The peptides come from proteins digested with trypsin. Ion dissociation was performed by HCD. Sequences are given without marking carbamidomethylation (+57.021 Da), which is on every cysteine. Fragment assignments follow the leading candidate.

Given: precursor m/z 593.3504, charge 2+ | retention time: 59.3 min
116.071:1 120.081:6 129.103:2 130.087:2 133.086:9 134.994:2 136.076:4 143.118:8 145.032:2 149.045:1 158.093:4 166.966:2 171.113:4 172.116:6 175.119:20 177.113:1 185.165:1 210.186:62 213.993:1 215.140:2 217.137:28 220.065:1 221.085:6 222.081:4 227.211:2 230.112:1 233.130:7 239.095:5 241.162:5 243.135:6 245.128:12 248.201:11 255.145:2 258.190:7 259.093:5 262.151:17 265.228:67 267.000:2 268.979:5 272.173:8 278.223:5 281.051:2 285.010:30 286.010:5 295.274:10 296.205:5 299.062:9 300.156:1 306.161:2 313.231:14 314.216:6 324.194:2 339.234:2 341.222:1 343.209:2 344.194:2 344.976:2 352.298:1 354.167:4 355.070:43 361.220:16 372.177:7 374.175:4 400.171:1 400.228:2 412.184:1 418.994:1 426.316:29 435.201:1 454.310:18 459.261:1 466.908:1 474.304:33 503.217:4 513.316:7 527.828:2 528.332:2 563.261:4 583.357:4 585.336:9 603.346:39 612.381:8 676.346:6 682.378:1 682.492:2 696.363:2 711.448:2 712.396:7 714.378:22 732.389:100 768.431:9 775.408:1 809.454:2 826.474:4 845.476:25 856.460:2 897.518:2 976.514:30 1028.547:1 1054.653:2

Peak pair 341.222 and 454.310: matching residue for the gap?
With a residue mass of 113.084, leucine or isoleucine (L/I) matches the gap of 113.088.

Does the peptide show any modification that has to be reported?
Yes, acetylation on the N-terminus.

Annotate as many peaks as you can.
175.119 -> y1 +R, 262.151 -> y2 +S, 361.220 -> y3 +V, 474.304 -> y4 +L, 603.346 -> y5 +E, 732.389 -> y6 +E, 845.476 -> y7 +L, 341.222 -> b3 +(ac)-VKA, 454.310 -> b4 +L, 712.396 -> b6 +EE, 158.093 -> y1-NH3, 245.128 -> y2-NH3, 343.209 -> y3-H2O, 344.194 -> y3-NH3, 585.336 -> y5-H2O, 714.378 -> y6-H2O, 324.194 -> b3-NH3, 354.167 -> int LEE-H2O, 372.177 -> int LEE

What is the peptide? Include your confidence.
* (ac)-VKALEELVSR (90%)

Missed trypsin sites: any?
The enzyme failed to cut after K2, giving a count of 1.

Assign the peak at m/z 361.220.
The ion observed at m/z 361.220 is y3. It represents the last 3 residues (VSR), charge 1+.

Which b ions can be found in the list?
b3, b4 and b6.